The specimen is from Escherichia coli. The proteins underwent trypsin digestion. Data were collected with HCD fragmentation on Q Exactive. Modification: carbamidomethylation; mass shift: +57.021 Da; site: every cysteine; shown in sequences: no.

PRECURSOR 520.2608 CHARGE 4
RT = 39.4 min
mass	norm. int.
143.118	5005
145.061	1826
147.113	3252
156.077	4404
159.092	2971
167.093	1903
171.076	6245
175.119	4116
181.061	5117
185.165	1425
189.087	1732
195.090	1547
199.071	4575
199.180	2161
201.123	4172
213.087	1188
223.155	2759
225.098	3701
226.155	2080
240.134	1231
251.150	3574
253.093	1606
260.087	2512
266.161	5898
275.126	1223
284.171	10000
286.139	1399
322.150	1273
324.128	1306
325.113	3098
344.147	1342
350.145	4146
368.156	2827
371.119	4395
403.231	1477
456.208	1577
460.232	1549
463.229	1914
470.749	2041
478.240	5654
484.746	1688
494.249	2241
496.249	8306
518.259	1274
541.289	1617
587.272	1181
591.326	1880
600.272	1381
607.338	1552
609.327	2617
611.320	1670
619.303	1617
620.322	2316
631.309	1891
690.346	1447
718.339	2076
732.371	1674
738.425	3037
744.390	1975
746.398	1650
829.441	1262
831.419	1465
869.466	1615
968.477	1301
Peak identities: 147.113 -> y1 +K | 284.171 -> y2 +H | 496.249 -> y4 +PD | 609.327 -> y5 +L | 746.398 -> y6 +H | 620.322 -> y10++ | 732.371 -> y12++ +SH | 266.161 -> y2-H2O | 478.240 -> y4-H2O | 591.326 -> y5-H2O | 611.320 -> y10-H2O++ | 199.071 -> b2-H2O | 371.119 -> b4-H2O | 831.419 -> b15-H2O++ | 189.087 -> a2 | 260.087 -> int(SGD) | 286.139 -> int(GDI) | 350.145 -> int(PDH) | 463.229 -> int(HLPD) | 494.249 -> int(HGWL) | 159.092 -> immonium W
Possible peptides:
1. ESGDILSHHGWLHLPDHK - good
Molecular formula: C93H136N28O27 | Precursor mass error: +0.5 ppm | Intensity explained: 43% | Bond coverage: 7 of 17 | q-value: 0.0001 | From protein: Selenocysteine-specific elongation factor (selB, A0A9Q7EDD4) | Precursor neutral mass: 2077.014 Da | Stretches of unproven order: E1-L6, S7-H8, H9-L12, P15-D16